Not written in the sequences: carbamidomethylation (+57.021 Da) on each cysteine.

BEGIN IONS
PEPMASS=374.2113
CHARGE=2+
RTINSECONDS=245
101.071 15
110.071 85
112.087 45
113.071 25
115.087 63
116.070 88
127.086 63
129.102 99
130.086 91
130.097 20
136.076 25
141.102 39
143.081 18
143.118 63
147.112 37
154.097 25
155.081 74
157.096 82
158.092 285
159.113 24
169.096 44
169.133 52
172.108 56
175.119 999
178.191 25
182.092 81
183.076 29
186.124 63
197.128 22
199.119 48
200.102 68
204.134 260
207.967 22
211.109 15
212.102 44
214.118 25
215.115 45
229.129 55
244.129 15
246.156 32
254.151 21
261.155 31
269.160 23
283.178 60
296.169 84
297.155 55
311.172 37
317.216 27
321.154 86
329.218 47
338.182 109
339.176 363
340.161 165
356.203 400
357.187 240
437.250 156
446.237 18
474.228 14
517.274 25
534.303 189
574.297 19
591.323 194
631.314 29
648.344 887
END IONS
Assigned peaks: 175.119 y1 +R | 338.182 y2 +Y | 437.250 y3 +V | 534.303 y4 +P | 591.323 y5 +G | 296.169 y5 2+ | 648.344 y6 +G | 157.096 b2 +VG | 214.118 b3 +G | 311.172 b4 +P | 158.092 y1-NH3 | 321.154 y2-NH3 | 517.274 y4-NH3 | 574.297 y5-NH3 | 631.314 y6-NH3 | 129.102 a2 | 186.124 a3 | 283.178 a4 | 127.086 internal-GP-CO | 155.081 internal-GP | 169.133 internal-PV-CO | 197.128 internal-PV | 212.102 internal-GGP | 254.151 internal-GPV | 112.087 R-NH3 immonium | 136.076 Y immonium
Candidates, best first:
1. VGGPVYR 0.99
Modifications: none
Formula: C34H54N10O9
Share of listed intensity explained: 58%
Bond coverage: 6 of 6
Precursor neutral mass: 746.408 Da
Stretches of unproven order: none

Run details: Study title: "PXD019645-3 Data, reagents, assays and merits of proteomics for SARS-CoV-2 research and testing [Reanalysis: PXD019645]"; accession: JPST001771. Sample details: material: cells. The digest was prepared with trypsin. Run on Orbitrap Fusion Lumos.